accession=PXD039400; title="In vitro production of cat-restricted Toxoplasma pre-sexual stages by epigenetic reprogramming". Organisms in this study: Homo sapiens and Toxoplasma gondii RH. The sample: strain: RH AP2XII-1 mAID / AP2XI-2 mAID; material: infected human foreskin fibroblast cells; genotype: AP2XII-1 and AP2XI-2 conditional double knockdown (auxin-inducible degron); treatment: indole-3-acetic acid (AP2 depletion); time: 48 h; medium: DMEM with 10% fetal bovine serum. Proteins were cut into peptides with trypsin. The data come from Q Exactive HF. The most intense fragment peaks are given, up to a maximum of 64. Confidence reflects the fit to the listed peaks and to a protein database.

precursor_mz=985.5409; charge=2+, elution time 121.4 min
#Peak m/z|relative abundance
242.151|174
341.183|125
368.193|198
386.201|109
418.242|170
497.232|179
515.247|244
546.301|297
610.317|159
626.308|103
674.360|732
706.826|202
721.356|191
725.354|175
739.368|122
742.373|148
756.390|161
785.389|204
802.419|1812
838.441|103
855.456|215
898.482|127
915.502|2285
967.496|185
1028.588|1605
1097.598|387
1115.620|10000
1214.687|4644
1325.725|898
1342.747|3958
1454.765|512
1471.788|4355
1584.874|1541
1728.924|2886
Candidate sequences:
1) LQGSLEQVSLLQQQTAAR	99%
Mods: none | Precursor mass error: +4.1 ppm | Intensity explained: 95% | Backbone bonds with an ion: 12 of 17 | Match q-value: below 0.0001 | Taxon: Toxoplasma gondii | Observed mass: 1969.067 Da | Order not fixed by the main ion series: L1-Q2, G3-S4, T15-R18
Assigned peaks:
m/z 242.151: b2
m/z 368.193: b4-H2O
m/z 386.201: b4
m/z 418.242: y4
m/z 546.301: y5
m/z 610.317: b6-H2O
m/z 674.360: y6
m/z 739.368: b7-NH3
m/z 756.390: b7
m/z 785.389: y7-NH3
m/z 802.419: y7
m/z 855.456: b8
m/z 898.482: y8-NH3
m/z 915.502: y8
m/z 1028.588: y9
m/z 1115.620: y10
m/z 1214.687: y11
m/z 1325.725: y12-NH3
m/z 1342.747: y12
m/z 1454.765: y13-NH3
m/z 1471.788: y13
m/z 1584.874: y14
m/z 1728.924: y16